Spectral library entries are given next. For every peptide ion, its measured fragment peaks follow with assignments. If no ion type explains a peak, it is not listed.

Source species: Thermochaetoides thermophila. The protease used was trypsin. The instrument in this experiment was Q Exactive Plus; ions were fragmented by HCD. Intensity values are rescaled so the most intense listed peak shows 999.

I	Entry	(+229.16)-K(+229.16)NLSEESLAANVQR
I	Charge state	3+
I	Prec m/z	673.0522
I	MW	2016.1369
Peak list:
- 175.12 [462] = y1
- 230.17 [224] = tag ion
- 286.15 [131] = y2-NH3
- 294.22 [102] = b1 2+
- 303.18 [98] = y2
- 351.24 [285] = b2 2+
- 402.24 [80] = y3
- 407.78 [329] = b3 2+
- 451.30 [330] = b4 2+
- 515.82 [482] = b5 2+
- 580.34 [782] = b6 2+
- 587.32 [405] = y5
- 587.42 [65] = b1
- 614.85 [215] = b7-H2O 2+
- 623.85 [999] = b7 2+
- 658.36 [689] = y6
- 667.05 [511] = p-H2O 3+
- 667.38 [798] = p-NH3 3+
- 671.39 [253] = b8-H2O 2+
- 680.40 [742] = b8 2+
- 701.47 [62] = b2
- 715.92 [862] = b9 2+
- 751.43 [616] = b10 2+
- 771.45 [315] = y7
- 808.45 [559] = b11 2+
- 857.99 [163] = b12 2+
- 858.48 [768] = y8
- 987.52 [376] = y9
- 1116.56 [270] = y10
- 1159.67 [60] = b6
- 1203.60 [416] = y11
- 1246.70 [66] = b7
- 1316.69 [101] = y12
- 1430.72 [130] = y13
Match confidence: confident, 99%

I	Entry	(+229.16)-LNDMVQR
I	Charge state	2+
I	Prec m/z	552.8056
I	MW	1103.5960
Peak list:
- 104.05 [87] = M immonium
- 112.09 [61] = R-NH3 immonium
- 158.09 [99] = y1-NH3
- 175.12 [576] = y1
- 228.13 [27] = VQ internal
- 230.17 [349] = tag ion
- 286.15 [164] = y2-NH3
- 303.18 [39] = y2
- 315.26 [75] = a1
- 343.25 [117] = b1
- 385.22 [26] = y3-NH3
- 402.25 [32] = y3
- 457.30 [59] = b2
- 516.26 [29] = y4-NH3
- 533.29 [702] = y4
- 544.29 [180] = p-NH3 2+
- 572.32 [999] = b3
- 631.28 [22] = y5-NH3
- 648.31 [47] = y5
- 703.36 [595] = b4
- 745.33 [36] = y6-NH3
- 762.36 [225] = y6
- 774.44 [108] = a5
- 802.43 [455] = b5
- 902.49 [49] = a6
- 930.49 [199] = b6
Match confidence: confident, 99%

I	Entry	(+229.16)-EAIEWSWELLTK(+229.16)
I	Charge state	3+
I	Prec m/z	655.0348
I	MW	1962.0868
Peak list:
- 102.05 [22] = E immonium
- 159.09 [737] = W immonium
- 215.14 [43] = LT internal
- 230.17 [73] = tag ion
- 243.13 [20] = IE internal
- 246.12 [48] = WS-CO internal
- 256.11 [27] = WS-H2O internal
- 274.12 [89] = WS internal
- 288.13 [22] = EW-CO internal
- 316.13 [110] = EW internal
- 359.21 [28] = b1
- 376.27 [429] = y1
- 403.16 [50] = EWS internal
- 430.25 [63] = b2
- 459.31 [24] = y2-H2O
- 477.32 [999] = y2
- 515.34 [19] = a3
- 543.33 [158] = b3
- 572.40 [63] = y3-H2O
- 590.41 [606] = y3
- 644.38 [27] = a4
- 672.38 [518] = b4
- 685.48 [54] = y4-H2O
- 703.49 [360] = y4
- 814.53 [53] = y5-H2O
- 830.46 [49] = a5
- 832.53 [149] = y5
- 858.45 [312] = b5
- 917.49 [30] = a6
- 927.48 [405] = b6-H2O
- 945.49 [540] = b6
- 1018.61 [27] = y6
- 1103.56 [26] = a7
- 1113.55 [41] = b7-H2O
- 1131.55 [132] = b7
- 1260.61 [141] = b8
Match confidence: confident, 99%

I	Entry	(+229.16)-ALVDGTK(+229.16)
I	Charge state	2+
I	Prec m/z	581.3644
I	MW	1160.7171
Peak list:
- 230.17 [574] = tag ion
- 273.21 [148] = a1
- 301.21 [459] = b1
- 325.19 [27] = y4 2+
- 376.27 [256] = y1
- 386.30 [98] = a2
- 414.29 [412] = b2
- 477.32 [57] = y2
- 485.36 [48] = a3
- 513.36 [262] = b3
- 534.34 [999] = y3
- 572.36 [111] = p-H2O 2+
- 628.39 [865] = b4
- 649.37 [425] = y4
- 685.41 [66] = b5
- 748.44 [371] = y5
- 758.46 [28] = a6
- 786.46 [90] = b6
- 861.52 [325] = y6
Match confidence: confident, 99%

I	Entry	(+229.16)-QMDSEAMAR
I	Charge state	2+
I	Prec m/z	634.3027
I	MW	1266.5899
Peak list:
- 104.05 [155] = M immonium
- 112.09 [88] = R-NH3 immonium
- 158.09 [187] = y1-NH3
- 175.12 [879] = y1
- 229.13 [275] = y2-NH3
- 230.17 [797] = tag ion
- 246.16 [88] = y2
- 330.23 [194] = a1
- 358.23 [506] = b1
- 360.17 [88] = y3-NH3
- 448.23 [429] = y4
- 489.27 [118] = b2
- 604.29 [792] = b3
- 625.29 [164] = p-H2O 2+
- 625.79 [203] = p-NH3 2+
- 664.31 [999] = y6
- 691.32 [137] = b4
- 779.33 [182] = y7
- 792.37 [134] = a5
- 820.37 [781] = b5
- 863.41 [121] = a6
- 891.41 [969] = b6
- 910.37 [508] = y8
- 1022.45 [396] = b7
Match confidence: confident, 99%

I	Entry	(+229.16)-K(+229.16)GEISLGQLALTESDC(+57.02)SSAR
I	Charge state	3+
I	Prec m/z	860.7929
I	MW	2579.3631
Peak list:
- 175.12 [51] = y1
- 186.09 [23] = GQ internal
- 230.17 [58] = tag ion
- 299.17 [21] = LGQ internal
- 387.25 [112] = b3 2+
- 420.22 [24] = y4
- 443.79 [73] = b4 2+
- 487.31 [244] = b5 2+
- 534.84 [30] = b6-H2O 2+
- 543.85 [151] = b6 2+
- 572.36 [226] = b7 2+
- 580.25 [192] = y5
- 636.39 [999] = b8 2+
- 684.42 [28] = b9-NH3 2+
- 692.93 [590] = b9 2+
- 695.28 [53] = y6
- 719.94 [45] = b10-NH3 2+
- 728.45 [591] = b10 2+
- 773.49 [54] = b3
- 782.31 [217] = y7
- 784.99 [157] = b11 2+
- 826.51 [26] = b12-H2O 2+
- 827.01 [37] = b12-H2O 2+ isotope
- 835.51 [53] = b12 2+
- 854.79 [70] = p-H2O 3+
- 855.12 [146] = p-NH3 3+
- 886.57 [51] = b4
- 891.02 [22] = b13-H2O 2+
- 911.35 [228] = y8
- 973.61 [70] = b5
- 994.39 [25] = y9-H2O
- 1001.07 [24] = b15 2+
- 1012.40 [482] = y9
- 1058.69 [25] = a6
- 1086.69 [57] = b6
- 1125.48 [355] = y10
- 1143.71 [82] = b7
- 1178.51 [22] = y11-H2O
- 1196.52 [383] = y11
- 1203.62 [22] = b19 2+
- 1271.77 [78] = b8
- 1309.60 [116] = y12
- 1384.84 [25] = b9
- 1494.68 [73] = y14
Match confidence: confident, 99%